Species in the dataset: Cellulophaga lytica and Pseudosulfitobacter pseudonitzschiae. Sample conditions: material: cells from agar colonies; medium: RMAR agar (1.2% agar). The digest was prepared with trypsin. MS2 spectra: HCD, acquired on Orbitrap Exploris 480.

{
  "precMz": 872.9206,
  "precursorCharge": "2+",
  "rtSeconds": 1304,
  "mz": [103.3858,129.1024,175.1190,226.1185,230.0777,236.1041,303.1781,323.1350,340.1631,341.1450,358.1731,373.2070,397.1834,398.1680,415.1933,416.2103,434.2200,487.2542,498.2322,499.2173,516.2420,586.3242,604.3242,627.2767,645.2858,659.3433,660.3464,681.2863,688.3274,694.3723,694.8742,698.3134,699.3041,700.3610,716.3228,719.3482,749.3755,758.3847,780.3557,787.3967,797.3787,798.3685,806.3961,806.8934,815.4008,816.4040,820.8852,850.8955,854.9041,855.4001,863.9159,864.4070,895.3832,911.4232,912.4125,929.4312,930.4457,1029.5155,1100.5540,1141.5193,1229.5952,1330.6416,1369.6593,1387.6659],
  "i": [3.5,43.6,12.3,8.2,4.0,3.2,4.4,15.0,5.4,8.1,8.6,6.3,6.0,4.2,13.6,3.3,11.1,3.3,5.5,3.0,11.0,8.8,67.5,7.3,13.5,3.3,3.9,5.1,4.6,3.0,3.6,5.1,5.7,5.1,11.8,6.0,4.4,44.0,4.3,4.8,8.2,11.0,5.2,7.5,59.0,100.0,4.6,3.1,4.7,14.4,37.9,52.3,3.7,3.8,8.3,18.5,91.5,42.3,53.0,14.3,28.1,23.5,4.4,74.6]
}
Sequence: DNKGTEAVNPDGLMQR
Posterior probability: 99%
Formula: C70H117N23O27S | Precursor mass error: +3.2 ppm | Cleavages seen: 13 of 15 | Protein match: Delta-aminolevulinic acid dehydratase (Celly_1559, F0R9Q1) | Precursor neutral mass: 1743.827 Da | Order not fixed by the main ion series: D1-N2, G12-L13
Ions assigned: 175.1190 y1 | 303.1781 y2 | 434.2200 y3 | 604.3242 y5 | 719.3482 y6 | 816.4040 y7 | 930.4457 y8 | 1029.5155 y9 | 1100.5540 y10 | 1229.5952 y11 | 1330.6416 y12 | 1387.6659 y13 | 758.3847 y14++ | 230.0777 b2 | 358.1731 b3 | 415.1933 b4 | 516.2420 b5 | 645.2858 b6 | 716.3228 b7 | 929.4312 b9 | 1141.5193 b11 | 416.2103 y3-H2O | 1369.6593 y13-H2O | 749.3755 y14-H2O++ | 806.3961 y15-H2O++ | 806.8934 y15-NH3++ | 340.1631 b3-H2O | 341.1450 b3-NH3 | 397.1834 b4-H2O | 398.1680 b4-NH3 | 498.2322 b5-H2O | 499.2173 b5-NH3 | 627.2767 b6-H2O | 698.3134 b7-H2O | 797.3787 b8-H2O | 798.3685 b8-NH3 | 911.4232 b9-H2O | 912.4125 b9-NH3 | 688.3274 a7 | 863.9159 precursor-H2O++ | 864.4070 precursor-NH3++